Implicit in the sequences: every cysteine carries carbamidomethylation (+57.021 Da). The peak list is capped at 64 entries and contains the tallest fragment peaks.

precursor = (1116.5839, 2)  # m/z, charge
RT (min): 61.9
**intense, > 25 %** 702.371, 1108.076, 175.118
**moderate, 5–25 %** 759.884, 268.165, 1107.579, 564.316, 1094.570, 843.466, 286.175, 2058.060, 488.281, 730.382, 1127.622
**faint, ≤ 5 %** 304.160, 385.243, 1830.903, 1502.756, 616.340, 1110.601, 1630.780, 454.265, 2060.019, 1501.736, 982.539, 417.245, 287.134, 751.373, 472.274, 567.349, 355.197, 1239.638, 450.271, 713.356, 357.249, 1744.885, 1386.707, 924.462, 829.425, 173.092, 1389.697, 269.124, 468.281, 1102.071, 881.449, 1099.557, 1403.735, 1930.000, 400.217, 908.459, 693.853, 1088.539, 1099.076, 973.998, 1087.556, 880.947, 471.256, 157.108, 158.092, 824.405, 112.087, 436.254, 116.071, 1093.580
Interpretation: ATIVSLEDFEQRLNQAIER - 99%
Elemental formula: C96H158N28O33
Monoisotopic mass: 2231.1546 Da
Error: -0.6 ppm
Intensity explained: 90%
Bonds covered: 15 of 18
Order not shown by the fragments: A1-T2, F9-E10, Q11-R12
Peak assignments:
y1	175.118
y2	304.160
y3	417.245
y4	488.281
y5	616.340
y6	730.382
y7	843.466
y9	1127.622
y9++	564.316
y11	1403.735
y11++	702.371
y12++	759.884
y13++	824.405
y14++	880.947
y15++	924.462
y16++	973.998
b2	173.092
b3	286.175
b4	385.243
b5	472.274
b8	829.425
b12	1389.697
b15	1744.885
b16++	908.459
b18	2058.060
y1-H2O	157.108
y1-NH3	158.092
y2-NH3	287.134
y3-NH3	400.217
y4-NH3	471.256
y6-NH3	713.356
y8-NH3	982.539
y9-NH3	1110.601
y10-NH3	1239.638
y11-NH3	1386.707
y11-NH3++	693.853
y12-NH3	1501.736
y12-NH3++	751.373
y13-NH3	1630.780
y15-NH3	1830.903
b3-H2O	268.165
b5-H2O	454.265
b6-H2O	567.349
a4	357.249
prec-H2O++	1107.579
prec-NH3++	1108.076
Imm-R-NH3	112.087
y14++ iso1	881.449

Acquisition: Sample source (organism): Homo sapiens. Proteins were cut into peptides with trypsin. Note that fragmentation was by HCD.